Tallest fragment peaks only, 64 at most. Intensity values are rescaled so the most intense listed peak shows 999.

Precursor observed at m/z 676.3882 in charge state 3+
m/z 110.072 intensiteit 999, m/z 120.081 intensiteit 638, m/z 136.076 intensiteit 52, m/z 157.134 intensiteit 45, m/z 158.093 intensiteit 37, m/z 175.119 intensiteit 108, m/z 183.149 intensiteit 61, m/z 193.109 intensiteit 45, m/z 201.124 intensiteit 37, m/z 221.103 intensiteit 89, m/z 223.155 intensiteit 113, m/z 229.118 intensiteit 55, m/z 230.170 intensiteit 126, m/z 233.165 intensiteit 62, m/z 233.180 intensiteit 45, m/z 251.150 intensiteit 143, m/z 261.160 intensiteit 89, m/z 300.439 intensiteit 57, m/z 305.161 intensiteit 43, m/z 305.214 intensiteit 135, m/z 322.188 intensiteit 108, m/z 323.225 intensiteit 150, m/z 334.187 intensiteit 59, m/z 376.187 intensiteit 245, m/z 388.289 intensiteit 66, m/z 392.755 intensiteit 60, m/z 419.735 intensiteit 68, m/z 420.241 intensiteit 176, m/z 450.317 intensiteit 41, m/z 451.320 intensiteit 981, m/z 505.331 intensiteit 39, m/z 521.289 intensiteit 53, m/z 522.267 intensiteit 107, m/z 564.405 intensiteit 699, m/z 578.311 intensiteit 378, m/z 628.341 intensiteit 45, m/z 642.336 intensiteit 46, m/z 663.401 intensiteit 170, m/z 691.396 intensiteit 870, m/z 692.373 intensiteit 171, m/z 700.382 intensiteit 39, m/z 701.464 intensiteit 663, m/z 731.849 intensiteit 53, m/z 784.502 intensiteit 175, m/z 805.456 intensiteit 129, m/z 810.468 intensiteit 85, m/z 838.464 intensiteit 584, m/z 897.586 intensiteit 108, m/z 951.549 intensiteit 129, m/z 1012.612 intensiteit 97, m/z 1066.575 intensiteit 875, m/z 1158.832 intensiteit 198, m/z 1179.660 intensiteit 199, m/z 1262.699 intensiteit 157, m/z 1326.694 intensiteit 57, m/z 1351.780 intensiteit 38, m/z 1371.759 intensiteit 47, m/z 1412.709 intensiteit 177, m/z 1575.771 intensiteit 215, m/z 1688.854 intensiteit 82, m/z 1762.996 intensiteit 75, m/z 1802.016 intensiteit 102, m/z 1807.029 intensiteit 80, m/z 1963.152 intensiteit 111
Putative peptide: [+304.2071]-DTGIFLDLM[+15.9949]HLK[+304.2071]
Confidence: secure, 99%
Molecular formula: C80[13C]14H153N17[15N]4O25S
Precursor mass error: +0.5 ppm
Share of listed intensity explained: 75%
Bonds covered: 11 of 11
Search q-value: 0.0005
From protein: X-ray repair cross-complementing protein 6 (XRCC6, P12956)
Taxon: Homo sapiens
Stretches of unproven order: none
Ions assigned:
- 110.072: immonium H
- 120.081: immonium F
- 201.124: int(LD-CO)
- 223.155: int(HL-CO)
- 229.118: int(LD)
- 233.165: int(IF-CO)
- 251.150: int(HL)
- 261.160: int(IF)
- 305.214: whole tag
- 376.187: int(FLD)
- 420.241: b1
- 451.320: y1
- 521.289: b2
- 564.405: y2
- 578.311: b3
- 663.401: a4
- 691.396: b4
- 701.464: y3
- 784.502: y4-CH4SO
- 810.468: a5
- 838.464: b5
- 897.586: y5-CH4SO
- 951.549: b6
- 1012.612: y6-CH4SO
- 1066.575: b7
- 1179.660: b8
- 1262.699: b9-CH4SO
- 1326.694: b9

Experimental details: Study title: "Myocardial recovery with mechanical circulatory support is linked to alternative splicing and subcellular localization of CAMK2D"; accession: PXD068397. Biological source: Homo sapiens. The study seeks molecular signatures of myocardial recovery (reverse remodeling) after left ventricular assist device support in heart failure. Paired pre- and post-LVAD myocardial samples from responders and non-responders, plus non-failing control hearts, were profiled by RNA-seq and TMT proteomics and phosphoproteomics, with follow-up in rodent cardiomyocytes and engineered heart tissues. Proteins were cut into peptides with trypsin. Note that the instrument was Q Exactive HF-X. Charge deconvolution was applied to those fragments whose charge was readable.